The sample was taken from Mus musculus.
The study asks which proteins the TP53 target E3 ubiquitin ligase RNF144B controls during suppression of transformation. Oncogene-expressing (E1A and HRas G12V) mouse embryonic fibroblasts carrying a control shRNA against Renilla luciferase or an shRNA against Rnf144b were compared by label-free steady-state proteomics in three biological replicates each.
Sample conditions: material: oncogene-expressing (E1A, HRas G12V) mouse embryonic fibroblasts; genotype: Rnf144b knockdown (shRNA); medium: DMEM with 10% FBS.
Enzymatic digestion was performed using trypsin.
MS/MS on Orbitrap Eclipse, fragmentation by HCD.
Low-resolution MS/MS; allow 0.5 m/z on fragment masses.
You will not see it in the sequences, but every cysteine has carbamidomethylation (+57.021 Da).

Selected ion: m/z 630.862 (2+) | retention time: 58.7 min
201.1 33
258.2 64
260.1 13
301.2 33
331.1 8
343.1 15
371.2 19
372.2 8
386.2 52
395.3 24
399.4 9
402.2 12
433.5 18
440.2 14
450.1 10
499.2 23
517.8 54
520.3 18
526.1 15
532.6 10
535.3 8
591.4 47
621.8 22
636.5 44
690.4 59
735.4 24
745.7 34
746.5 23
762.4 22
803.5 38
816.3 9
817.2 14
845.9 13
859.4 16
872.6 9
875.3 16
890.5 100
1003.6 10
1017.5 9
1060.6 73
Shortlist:
  SLGLSLVASGGTAK | 0.99
Mods: none
Share of listed intensity explained: 53%
Cleavages seen: 7 of 13
Protein: Bifunctional purine biosynthesis protein ATIC (Atic, Q9CWJ9)
Position in protein: 26-39
Interpreted peaks:
201.1: b2
258.2: b3
301.2: y3-H2O
371.2: b4
402.2: y9(2+)
440.2: b5-H2O
520.3: y6
591.4: y7
621.8: precursor-H2O(2+)
690.4: y8
803.5: y9
872.6: y10-H2O
890.5: y10
1003.6: y11
1060.6: y12